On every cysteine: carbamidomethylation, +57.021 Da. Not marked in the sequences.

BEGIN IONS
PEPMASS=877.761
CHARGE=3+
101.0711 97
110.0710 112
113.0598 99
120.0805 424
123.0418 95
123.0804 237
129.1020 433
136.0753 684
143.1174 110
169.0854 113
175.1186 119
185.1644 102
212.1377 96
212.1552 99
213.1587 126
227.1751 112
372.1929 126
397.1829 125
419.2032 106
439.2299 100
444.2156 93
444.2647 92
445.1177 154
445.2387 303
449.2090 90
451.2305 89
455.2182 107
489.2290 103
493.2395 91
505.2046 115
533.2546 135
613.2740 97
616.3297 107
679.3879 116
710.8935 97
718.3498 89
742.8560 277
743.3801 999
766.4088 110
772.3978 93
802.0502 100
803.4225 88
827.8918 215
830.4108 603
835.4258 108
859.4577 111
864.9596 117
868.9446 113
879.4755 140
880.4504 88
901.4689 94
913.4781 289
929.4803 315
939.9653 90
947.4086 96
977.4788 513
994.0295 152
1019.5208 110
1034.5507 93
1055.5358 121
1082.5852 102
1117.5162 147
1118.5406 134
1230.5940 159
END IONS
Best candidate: GLPYRATENDIYNFFSPLNPM[+15.9949]R (prob. 90%)
Chemical formula: C119H175N31O35S; Explained intensity: 46%; Bonds covered: 7 of 21; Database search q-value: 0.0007; Neutral mass: 2630.261 Da
Identified fragments: 175.1186 is y1; 419.2032 is y3; 743.3801 is y6; 372.1929 is y6++; 830.4108 is y7; 977.4788 is y8; 1117.5162 is b10; 1230.5940 is b11; 827.8918 is b14++; 766.4088 is y7-CH4SO; 913.4781 is y8-CH4SO; 493.2395 is b9-NH3++; 143.1174 is a2; 445.2387 is int. FSPL; 718.3498 is int. PYRATE; 120.0805 is immonium F; 136.0753 is immonium Y

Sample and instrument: Species in the dataset: Homo sapiens and Mus musculus. Polysome or detergent-resistant aggregate proteins precipitated with methanol-chloroform, reduced, alkylated and trypsin digested in urea. Peptides were separated by nanoLC on a C18 EASY-Spray column and analysed by data-dependent MS/MS on a Q Exactive Plus or Orbitrap Elite. Conditions of this sample: method: HCD, Orbitrap MS/MS peak list (MaxQuant). Enzymatic digestion was performed using trypsin. Where isotope peaks gave a fragment's charge, it was converted to its singly charged m/z.